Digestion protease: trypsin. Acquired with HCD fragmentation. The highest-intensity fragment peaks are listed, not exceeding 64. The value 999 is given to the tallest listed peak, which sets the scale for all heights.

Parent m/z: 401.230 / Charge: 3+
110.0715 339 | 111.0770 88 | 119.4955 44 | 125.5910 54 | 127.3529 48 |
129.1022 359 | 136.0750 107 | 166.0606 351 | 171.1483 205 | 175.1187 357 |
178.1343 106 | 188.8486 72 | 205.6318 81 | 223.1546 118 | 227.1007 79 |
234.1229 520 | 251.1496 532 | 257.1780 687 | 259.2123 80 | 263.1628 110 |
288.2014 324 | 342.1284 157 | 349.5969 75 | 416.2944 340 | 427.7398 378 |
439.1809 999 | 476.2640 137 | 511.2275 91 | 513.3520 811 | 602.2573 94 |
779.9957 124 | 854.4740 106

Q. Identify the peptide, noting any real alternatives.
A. LHPPEDPKLR
Est. probability: 90%

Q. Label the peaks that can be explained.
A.
immonium H 110.0715
y1 175.1187
a2 223.1546
int PE 227.1007
b2 251.1496
y4^2 257.1780
y2 288.2014
int PED 342.1284
y3 416.2944
y7^2 427.7398
int PPED 439.1809
y8^2 476.2640
y4 513.3520
y7 854.4740

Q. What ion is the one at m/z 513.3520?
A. That peak, m/z 513.3520, is y4: the last 4 residues (PKLR), charge 1+.

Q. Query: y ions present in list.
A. y1, y2, y3, y4, y7 and y8.

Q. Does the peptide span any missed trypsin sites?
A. The number of missed sites is 1: after K8.